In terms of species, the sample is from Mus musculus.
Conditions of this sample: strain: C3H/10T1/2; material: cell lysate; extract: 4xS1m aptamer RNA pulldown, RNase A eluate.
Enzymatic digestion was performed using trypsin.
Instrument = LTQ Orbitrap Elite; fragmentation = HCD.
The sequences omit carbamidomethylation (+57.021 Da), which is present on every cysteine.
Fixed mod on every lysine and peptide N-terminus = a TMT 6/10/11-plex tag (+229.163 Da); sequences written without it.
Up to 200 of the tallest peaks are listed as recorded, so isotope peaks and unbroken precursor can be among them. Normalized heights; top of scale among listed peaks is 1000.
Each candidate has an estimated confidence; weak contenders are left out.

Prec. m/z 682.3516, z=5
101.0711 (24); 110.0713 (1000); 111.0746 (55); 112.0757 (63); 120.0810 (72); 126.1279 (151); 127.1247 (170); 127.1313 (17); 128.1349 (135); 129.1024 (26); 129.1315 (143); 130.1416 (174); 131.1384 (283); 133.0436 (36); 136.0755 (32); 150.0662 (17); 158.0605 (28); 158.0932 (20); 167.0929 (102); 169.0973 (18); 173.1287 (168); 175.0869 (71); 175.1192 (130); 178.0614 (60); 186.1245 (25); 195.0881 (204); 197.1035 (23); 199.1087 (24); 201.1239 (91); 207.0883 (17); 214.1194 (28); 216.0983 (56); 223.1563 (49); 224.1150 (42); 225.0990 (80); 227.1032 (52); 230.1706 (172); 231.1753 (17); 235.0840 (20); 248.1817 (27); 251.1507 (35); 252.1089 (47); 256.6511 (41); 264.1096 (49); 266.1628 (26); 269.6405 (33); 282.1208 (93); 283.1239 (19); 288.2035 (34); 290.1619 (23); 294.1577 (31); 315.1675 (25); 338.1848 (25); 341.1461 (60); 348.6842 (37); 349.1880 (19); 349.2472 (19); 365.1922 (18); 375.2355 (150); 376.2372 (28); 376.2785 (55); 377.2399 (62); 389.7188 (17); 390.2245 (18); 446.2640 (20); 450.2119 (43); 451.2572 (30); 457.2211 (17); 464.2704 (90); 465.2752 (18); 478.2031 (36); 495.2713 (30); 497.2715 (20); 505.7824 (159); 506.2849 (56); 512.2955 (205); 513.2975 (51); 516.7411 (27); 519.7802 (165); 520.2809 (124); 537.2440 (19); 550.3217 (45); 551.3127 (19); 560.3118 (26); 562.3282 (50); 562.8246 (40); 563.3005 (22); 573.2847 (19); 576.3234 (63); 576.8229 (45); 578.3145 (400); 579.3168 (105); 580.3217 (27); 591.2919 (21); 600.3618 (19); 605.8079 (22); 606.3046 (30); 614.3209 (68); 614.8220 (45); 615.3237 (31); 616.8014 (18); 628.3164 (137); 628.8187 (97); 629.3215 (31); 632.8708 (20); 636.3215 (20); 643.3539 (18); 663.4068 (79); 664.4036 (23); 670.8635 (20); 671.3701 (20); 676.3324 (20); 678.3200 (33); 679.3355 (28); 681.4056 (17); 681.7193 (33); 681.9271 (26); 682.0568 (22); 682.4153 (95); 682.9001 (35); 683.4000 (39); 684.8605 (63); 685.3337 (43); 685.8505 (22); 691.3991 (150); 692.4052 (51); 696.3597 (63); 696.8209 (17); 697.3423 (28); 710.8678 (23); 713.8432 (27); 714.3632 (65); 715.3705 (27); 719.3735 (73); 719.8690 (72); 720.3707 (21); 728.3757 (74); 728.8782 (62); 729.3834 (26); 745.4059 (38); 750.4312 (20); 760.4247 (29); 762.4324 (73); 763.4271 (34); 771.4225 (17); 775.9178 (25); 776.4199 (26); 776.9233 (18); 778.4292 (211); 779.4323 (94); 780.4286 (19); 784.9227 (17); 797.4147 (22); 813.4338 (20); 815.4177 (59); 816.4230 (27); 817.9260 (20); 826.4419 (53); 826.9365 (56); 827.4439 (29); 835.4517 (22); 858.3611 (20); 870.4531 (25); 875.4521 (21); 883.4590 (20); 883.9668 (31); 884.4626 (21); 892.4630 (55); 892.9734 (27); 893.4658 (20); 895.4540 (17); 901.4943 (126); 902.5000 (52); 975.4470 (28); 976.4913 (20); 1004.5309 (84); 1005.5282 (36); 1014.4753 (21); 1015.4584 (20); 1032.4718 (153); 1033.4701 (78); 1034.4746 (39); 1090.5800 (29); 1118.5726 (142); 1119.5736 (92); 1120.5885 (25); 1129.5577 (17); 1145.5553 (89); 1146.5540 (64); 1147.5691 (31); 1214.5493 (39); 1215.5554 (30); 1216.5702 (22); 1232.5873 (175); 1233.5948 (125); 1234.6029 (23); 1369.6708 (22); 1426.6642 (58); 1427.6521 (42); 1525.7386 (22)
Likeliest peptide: FSNISPENHISLTNVVGHSLGCTW[+15.9949]HSLR
Probability: 0.90
Calculated monoisotopic mass: 3406.7043 Da
Cleavages seen: 26 of 27
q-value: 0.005
Protein: Interferon-inducible double-stranded RNA-dependent protein kinase activator A (Prkra, Q9WTX2)
Position in protein: 192-219
Measured neutral mass: 3406.722 Da
Fragment matches:
175.12 y_1
288.20 y_2
375.24 y_3
512.30 y_4
256.65 y_4²⁺
714.36 y_5
815.42 y_6
975.45 y_7
1032.47 y_8
516.74 y_8²⁺
1145.56 y_9
573.28 y_9²⁺
1232.59 y_10
616.80 y_10²⁺
685.33 y_11²⁺
457.22 y_11³⁺
1426.66 y_12
713.84 y_12²⁺
1525.74 y_13
377.24 b_1
464.27 b_2
578.31 b_3
691.40 b_4
778.43 b_5
1004.53 b_7
1118.57 b_8
628.32 b_9²⁺
684.86 b_10²⁺
728.38 b_11²⁺
784.92 b_12²⁺
835.45 b_13²⁺
892.46 b_14²⁺
158.09 y_1-NH3
495.27 y_4-NH3
696.36 y_5-H2O
697.34 y_5-NH3
348.68 y_5-H2O²⁺
797.41 y_6-H2O
446.26 b_2-H2O
760.42 b_5-H2O
719.37 b_11-H2O²⁺
775.92 b_12-H2O²⁺
826.44 b_13-H2O²⁺
883.46 b_14-H2O²⁺
349.25 a_1
550.32 a_3
663.41 a_4
750.43 a_5
1090.58 a_8
167.09 int. GH-CO
173.13 int. IS-CO
186.12 int. NV-CO
195.09 int. GH
197.10 int. HS-CO
199.11 int. PE-CO
201.12 int. IS
207.09 int. HS-H2O
214.12 int. NV
216.10 int. TN
223.16 int. HI-CO
224.12 int. NH-CO
225.10 int. HS
227.10 int. PE
251.15 int. HI
252.11 int. NH
264.11 int. GHS-H2O
282.12 int. GHS
294.16 int. VGH
315.17 int. SNI
338.18 int. HIS
341.15 int. PEN
365.19 int. NHI
478.20 int. PENH
591.29 int. PENHI
678.32 int. PENHIS
110.07 immonium H
120.08 immonium F
133.04 immonium C(cam)
230.17 tag ion
126.13 reporter
127.12 reporter
127.13 reporter
128.13 reporter
129.13 reporter
130.14 reporter
131.14 reporter
111.07 immonium H M+1
231.18 tag ion M+1
283.12 int. GHS M+1
349.19 y_5-H2O²⁺ M+1
376.24 y_3 M+1
465.28 b_2 M+1
513.30 y_4 M+1
579.32 b_3 M+1
580.32 b_3 M+2
628.82 b_9²⁺ M+1
629.32 b_9²⁺ M+2
692.41 b_4 M+1
715.37 y_5 M+1
719.87 b_11-H2O²⁺ M+1
720.37 b_11-H2O²⁺ M+2
728.88 b_11²⁺ M+1
729.38 b_11²⁺ M+2
776.42 b_12-H2O²⁺ M+1
776.92 b_12-H2O²⁺ M+2
779.43 b_5 M+1
780.43 b_5 M+2
816.42 y_6 M+1
826.94 b_13-H2O²⁺ M+1
827.44 b_13-H2O²⁺ M+2
883.97 b_14-H2O²⁺ M+1
884.46 b_14-H2O²⁺ M+2
1005.53 b_7 M+1
1033.47 y_8 M+1
1034.47 y_8 M+2
1119.57 b_8 M+1
1146.55 y_9 M+1
1233.59 y_10 M+1
1234.60 y_10 M+2